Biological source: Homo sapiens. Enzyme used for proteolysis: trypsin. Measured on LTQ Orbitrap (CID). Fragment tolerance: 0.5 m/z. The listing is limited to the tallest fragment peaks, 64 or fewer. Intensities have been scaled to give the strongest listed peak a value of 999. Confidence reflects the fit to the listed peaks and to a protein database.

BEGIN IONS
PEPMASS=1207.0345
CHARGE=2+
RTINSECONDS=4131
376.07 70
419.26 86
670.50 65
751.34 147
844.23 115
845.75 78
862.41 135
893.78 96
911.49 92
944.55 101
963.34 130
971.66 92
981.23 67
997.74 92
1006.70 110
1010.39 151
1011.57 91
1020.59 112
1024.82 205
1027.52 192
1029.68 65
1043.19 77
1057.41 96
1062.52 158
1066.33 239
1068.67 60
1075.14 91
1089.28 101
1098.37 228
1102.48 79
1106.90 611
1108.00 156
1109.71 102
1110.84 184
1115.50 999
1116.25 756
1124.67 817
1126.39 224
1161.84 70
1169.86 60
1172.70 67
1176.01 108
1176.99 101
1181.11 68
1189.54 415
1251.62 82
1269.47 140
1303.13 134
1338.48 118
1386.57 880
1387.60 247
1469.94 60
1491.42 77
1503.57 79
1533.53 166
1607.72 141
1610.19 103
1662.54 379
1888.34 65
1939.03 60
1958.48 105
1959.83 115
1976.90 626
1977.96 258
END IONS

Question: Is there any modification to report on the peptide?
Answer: Yes. Reportable: oxidation on M21.

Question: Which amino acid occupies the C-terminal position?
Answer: Methionine, M.

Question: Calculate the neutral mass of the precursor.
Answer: 2412.054 Da, found by subtracting 1.00728 from the m/z and multiplying the difference by 2.

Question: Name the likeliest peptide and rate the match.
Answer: YNYHLDSSGSYVFENTVATVM[Oxidation]
Chance of being right: 0.99

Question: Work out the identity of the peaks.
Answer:
| m/z | ion |
|---|---|
| 419.26 | y4-H2O |
| 751.34 | y7 |
| 862.41 | y8-H2O |
| 963.34 | b8-NH3 |
| 1010.39 | y9-NH3 |
| 1011.57 | y9-NH3 isotope |
| 1027.52 | y9 |
| 1068.67 | y19 2+ |
| 1075.14 | b19 2+ |
| 1115.50 | b20-H2O 2+ |
| 1124.67 | b20 2+ or b10 |
| 1126.39 | y10 |
| 1269.47 | b11-H2O |
| 1386.57 | b12 |
| 1387.60 | b12 isotope |
| 1503.57 | y14-NH3 |
| 1533.53 | b13 |
| 1607.72 | y15 |
| 1662.54 | b14 |
| 1959.83 | b17-NH3 |
| 1976.90 | b17 |
| 1977.96 | b17 isotope |

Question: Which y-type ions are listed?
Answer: y7, y9, y10, y15 and y19.

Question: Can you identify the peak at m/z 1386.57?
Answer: Ion: b12. m/z: 1386.57. Corresponds to the first 12 residues (YNYHLDSSGSYV), charge 1+.